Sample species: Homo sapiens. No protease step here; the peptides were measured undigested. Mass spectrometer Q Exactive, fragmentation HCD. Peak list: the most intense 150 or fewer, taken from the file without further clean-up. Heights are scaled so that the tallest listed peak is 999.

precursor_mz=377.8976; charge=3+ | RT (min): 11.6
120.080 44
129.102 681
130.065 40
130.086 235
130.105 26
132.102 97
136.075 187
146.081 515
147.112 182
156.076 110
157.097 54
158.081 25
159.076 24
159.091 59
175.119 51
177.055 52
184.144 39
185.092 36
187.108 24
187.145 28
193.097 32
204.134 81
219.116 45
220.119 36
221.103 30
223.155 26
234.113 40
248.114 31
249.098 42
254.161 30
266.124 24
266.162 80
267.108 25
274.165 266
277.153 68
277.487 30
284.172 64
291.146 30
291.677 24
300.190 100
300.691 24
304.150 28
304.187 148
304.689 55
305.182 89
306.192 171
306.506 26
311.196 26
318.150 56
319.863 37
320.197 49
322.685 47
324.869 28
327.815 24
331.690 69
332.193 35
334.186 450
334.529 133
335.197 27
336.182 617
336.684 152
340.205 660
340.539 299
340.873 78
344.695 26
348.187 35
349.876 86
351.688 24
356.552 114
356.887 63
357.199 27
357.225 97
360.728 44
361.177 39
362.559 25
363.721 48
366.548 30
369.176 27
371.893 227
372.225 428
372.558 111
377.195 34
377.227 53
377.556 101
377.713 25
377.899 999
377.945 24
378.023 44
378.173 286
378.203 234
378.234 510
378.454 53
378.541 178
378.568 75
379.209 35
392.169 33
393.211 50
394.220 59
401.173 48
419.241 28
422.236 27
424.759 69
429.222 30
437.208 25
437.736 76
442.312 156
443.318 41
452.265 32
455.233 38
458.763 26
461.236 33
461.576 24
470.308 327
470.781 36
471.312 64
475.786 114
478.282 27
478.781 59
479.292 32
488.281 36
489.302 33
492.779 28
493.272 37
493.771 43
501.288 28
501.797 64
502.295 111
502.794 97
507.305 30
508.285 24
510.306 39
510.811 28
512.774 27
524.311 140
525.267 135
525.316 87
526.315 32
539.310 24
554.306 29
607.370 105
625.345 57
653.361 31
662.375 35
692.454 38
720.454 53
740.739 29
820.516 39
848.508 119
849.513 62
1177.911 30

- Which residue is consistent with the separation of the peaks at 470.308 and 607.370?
  With a residue mass of 137.059, histidine (H) matches the gap of 137.062.

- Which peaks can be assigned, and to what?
  129.10 y(1)-H2O; 130.09 y(1)-NH3; 130.11 y(1)-H2O isotope; 147.11 y(1); 266.16 y(2)-H2O; 284.17 y(2); 304.19 b(5)(2+); 304.69 b(5)(2+) isotope; 331.69 y(5)(2+); 332.19 y(5)(2+) isotope; 357.23 b(3); 360.73 b(6)(2+); 371.89 parent-H2O(3+); 372.23 parent-NH3(3+); 372.56 parent-NH3(3+) isotope; 377.90 parent(3+); 379.21 internal-HLQ; 394.22 y(3)-H2O; 424.76 b(7)(2+); 442.31 a(4); 443.32 a(4) isotope; 470.31 b(4); 471.31 b(4) isotope; 479.29 y(8)-H2O(2+); 507.31 y(4)-H2O; 508.29 y(4)-NH3; 607.37 b(5); 662.38 y(5); 692.45 a(6); 720.45 b(6); 820.52 a(7); 848.51 b(7); 849.51 b(7) isotope

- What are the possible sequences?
  RLSIHLQHK, 99%

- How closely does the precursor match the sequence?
  Calculated m/z 377.8964 implies an error of +3.3 ppm.

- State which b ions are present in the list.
  b3, b4, b5, b6 and b7.

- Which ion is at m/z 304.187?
  The ion b(5)(2+) gives the peak at m/z 304.187; it corresponds to the first 5 residues (RLSIH), charge 2+.

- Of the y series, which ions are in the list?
  y1, y2 and y5.